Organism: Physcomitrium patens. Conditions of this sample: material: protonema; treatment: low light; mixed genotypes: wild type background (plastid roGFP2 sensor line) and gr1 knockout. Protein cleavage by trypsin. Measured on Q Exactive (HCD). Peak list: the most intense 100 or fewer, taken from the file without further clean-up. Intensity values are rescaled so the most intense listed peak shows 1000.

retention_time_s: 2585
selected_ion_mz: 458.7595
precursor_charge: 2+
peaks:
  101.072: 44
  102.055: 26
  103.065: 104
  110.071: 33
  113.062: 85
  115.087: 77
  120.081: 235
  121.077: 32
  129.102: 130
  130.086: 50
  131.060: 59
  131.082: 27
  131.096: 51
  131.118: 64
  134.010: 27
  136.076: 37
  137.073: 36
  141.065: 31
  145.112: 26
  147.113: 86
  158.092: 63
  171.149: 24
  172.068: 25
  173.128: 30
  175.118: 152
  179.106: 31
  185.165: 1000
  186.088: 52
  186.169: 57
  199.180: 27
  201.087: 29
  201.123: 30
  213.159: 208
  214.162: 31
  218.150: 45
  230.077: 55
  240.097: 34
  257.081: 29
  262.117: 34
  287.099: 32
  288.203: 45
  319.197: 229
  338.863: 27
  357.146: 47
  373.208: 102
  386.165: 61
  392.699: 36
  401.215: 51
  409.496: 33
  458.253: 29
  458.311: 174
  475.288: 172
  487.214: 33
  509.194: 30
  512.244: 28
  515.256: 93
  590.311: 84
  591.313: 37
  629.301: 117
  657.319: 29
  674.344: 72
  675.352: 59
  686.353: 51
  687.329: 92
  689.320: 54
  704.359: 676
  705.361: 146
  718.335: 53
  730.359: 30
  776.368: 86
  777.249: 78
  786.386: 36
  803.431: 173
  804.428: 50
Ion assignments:
129.102,y1-H2O
130.086,y1-NH3
147.113,y1
185.165,a2
186.169,a2 M+1
201.123,y2-NH3
213.159,b2
214.162,b2 M+1
218.150,y2
230.077,internal ND
287.099,internal NDG
319.197,y3
386.165,internal VNDG
475.288,y5
590.311,y6
591.313,y6 M+1
686.353,y7-H2O
687.329,y7-NH3
704.359,y7
705.361,y7 M+1
803.431,y8
804.428,y8 M+1
Ranked matches: {"LVNDGVTAK": 0.99}
Elemental formula: C39H69N11O14
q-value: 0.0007
Measured neutral mass: 915.504 Da
Order not shown by the fragments: G5-V6